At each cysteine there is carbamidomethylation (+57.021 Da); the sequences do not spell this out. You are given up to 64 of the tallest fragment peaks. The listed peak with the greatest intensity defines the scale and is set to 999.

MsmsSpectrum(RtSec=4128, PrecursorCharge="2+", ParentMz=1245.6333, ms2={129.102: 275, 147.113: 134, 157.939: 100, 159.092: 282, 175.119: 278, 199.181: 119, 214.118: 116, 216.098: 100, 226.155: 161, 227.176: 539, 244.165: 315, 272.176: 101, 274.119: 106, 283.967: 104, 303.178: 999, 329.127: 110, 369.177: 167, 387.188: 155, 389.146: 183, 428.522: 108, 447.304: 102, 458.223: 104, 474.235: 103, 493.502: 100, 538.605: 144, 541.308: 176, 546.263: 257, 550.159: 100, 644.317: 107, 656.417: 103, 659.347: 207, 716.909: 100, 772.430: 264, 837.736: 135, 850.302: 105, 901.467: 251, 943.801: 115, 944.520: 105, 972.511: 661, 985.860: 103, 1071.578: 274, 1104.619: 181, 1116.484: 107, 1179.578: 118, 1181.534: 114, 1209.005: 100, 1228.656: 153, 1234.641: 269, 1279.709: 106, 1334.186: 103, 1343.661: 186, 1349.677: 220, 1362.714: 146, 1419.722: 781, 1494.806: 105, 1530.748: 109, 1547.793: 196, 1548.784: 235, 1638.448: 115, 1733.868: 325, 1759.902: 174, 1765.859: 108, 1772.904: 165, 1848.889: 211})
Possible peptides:
- ILVNTTDWQGQYVAELLQDQR (0.99)
Formula: C110H172N30O36
Protein: Phosphofurin acidic cluster sorting protein 1 (PACS1, Q6VY07)
Residues: 567-587
Residues the ladder does not order: V3-T6, G10-Q11, Q18-D19
Matched peaks: {"y2": 303.178, "y12": 1419.722, "y8": 972.511, "b2": 227.176, "y14": 1733.868, "Imm-W": 159.092, "y1": 175.119, "y9": 1071.578, "y10": 1234.641, "y6": 772.430, "y4": 546.263, "y7": 901.467, "y13 isotope": 1548.784, "y15": 1848.889, "y5": 659.347, "y13": 1547.793, "a2": 199.181, "int VN": 214.118, "y13-NH3": 1530.748, "int NT": 216.098}

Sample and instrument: Sample: Homo sapiens. The sample: clinical group: histologically normal; time: adult; material: CD4+ T cells; extract: basic reversed-phase peptide fractionation; method: basic reversed-phase fractionation, LTQ Orbitrap Elite; fraction: 01. Fragmentation method: HCD.